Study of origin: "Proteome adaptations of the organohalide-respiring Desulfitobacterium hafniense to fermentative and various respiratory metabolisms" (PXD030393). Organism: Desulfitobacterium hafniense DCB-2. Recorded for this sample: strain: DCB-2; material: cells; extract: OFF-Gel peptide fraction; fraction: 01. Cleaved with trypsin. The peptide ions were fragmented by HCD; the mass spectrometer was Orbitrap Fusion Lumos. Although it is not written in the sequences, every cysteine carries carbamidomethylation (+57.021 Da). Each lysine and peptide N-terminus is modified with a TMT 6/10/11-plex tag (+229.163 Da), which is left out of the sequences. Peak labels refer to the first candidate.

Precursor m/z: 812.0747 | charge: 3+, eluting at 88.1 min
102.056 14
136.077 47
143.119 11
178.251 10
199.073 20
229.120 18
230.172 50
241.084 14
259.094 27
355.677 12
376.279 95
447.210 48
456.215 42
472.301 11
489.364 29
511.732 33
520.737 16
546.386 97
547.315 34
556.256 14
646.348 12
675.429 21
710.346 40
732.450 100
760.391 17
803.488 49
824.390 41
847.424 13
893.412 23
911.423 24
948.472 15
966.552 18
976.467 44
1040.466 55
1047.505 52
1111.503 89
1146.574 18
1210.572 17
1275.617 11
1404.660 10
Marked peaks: 376.28 (y1 +K); 489.36 (y2 +L); 546.39 (y3 +G); 675.43 (y4 +E); 732.45 (y5 +G); 803.49 (y6 +A); 966.55 (y7 +Y); 547.32 (b3 +M[Oxidation]GL); 710.35 (b4 +M[Dioxidation]); 824.39 (b5 +N); 911.42 (b6 +S); 1040.47 (b7 +E); 1111.50 (b8 +A); 1210.57 (b9 +V); 646.35 (b4-CH4SO); 760.39 (b5-CH4SO); 847.42 (b6-CH4SO); 893.41 (b6-H2O); 976.47 (b7-CH4SO); 1047.51 (b8-CH4SO); 1146.57 (b9-CH4SO); 1275.62 (b10-CH4SO); 1404.66 (b11-CH4SO); 229.12 (int VE); 241.08 (int EE-H2O); 259.09 (int EE); 102.06 (imm(E)); 136.08 (imm(Y)); 230.17 (cleaved tag)
Shortlist: {"M[Oxidation]GLM[Dioxidation]NSEAVEEYAGEGLK": "90%"}
Modifications: oxidation on M1 and dioxidation on M4
Error: +8.8 ppm
Intensity explained: 82%
Cleavages seen: 14 of 17
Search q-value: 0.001
Source protein: Carbon monoxide dehydrogenase (Dhaf_2798, B8FXA3)
Protein positions: 505-522
Organism: Desulfitobacterium hafniense
Measured neutral mass: 2433.202 Da
Order not fixed by the main ion series: M1-L3